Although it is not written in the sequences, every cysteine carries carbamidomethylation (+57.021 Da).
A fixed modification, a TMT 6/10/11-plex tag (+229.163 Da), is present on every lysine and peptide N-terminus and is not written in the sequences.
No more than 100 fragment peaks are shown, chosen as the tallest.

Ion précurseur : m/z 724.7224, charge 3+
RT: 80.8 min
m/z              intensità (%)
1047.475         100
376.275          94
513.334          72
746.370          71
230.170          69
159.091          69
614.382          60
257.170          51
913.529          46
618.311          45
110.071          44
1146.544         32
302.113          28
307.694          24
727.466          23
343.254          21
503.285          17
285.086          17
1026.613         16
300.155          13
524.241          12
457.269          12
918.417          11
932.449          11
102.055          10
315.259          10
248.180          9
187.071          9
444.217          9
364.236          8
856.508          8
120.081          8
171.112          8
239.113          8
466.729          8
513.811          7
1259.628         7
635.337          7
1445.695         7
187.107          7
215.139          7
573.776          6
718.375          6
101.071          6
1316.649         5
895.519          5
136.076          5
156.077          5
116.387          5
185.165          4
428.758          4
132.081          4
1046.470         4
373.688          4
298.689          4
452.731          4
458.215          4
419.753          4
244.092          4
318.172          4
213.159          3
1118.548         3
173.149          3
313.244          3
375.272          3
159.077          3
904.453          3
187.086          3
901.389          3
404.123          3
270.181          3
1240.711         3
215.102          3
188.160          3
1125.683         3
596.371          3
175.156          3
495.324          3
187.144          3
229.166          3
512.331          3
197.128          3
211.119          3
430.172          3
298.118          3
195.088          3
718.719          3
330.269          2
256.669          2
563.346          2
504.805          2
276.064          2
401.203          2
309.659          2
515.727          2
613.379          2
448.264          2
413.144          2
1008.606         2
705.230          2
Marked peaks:
immonium Q: 101.071
immonium E: 102.055
immonium H: 110.071
internal GE-CO: 159.077
immonium W: 159.091
internal LG: 171.112
internal VL-CO: 185.165
internal GE: 187.071
internal DV-CO: 187.107
internal LT-CO: 187.144
internal LT-H2O: 197.128
internal TH-CO: 211.119
internal VL: 213.159
internal DV: 215.102
internal LT: 215.139
tag ion: 230.170
internal TH: 239.113
internal DQ: 244.092
y2++: 257.170
internal VLG: 270.181
internal CD: 276.064
y3-H2O++: 298.689
internal LGE: 300.155
internal WD: 302.113
y3++: 307.694
a1: 315.259
b1: 343.254
y4++: 364.236
y1: 376.275
internal GELT: 401.203
internal CDQ: 404.123
y5-H2O++: 419.753
y5++: 428.758
internal DQW: 430.172
y6-H2O++: 448.264
y6++: 457.269
y2-H2O: 495.324
b2: 503.285
y7-H2O++: 504.805
y2: 513.334
y7++: 513.811
y8++: 563.346
y3-H2O: 596.371
y3: 614.382
b3: 618.311
a4: 718.375
prec-H2O+++: 718.719
y4: 727.466
b4: 746.370
y5: 856.508
y6-H2O: 895.519
a5: 904.453
y6: 913.529
b5: 932.449
y7-H2O: 1008.606
y7: 1026.613
b6: 1047.475
a7: 1118.548
y8: 1125.683
b7: 1146.544
y9: 1240.711
b8: 1259.628
b9: 1316.649
b10: 1445.695
Likeliest peptide: ICDQWDVLGELTHK
Certainty: near certain
Formula: C91[13C]8H156N22[15N]2O28S
Calculated monoisotopic mass: 2171.1451 Da
Precursor error: +0.1 ppm
Backbone bonds with an ion: 13 of 13
Taxon: Oreochromis niloticus

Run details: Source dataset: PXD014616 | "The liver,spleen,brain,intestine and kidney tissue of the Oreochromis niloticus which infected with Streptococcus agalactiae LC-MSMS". Origin (species): Oreochromis niloticus niloticus. Sample details: fraction: 10. The proteins were cleaved with trypsin. Instrument: Q Exactive; fragmentation: HCD.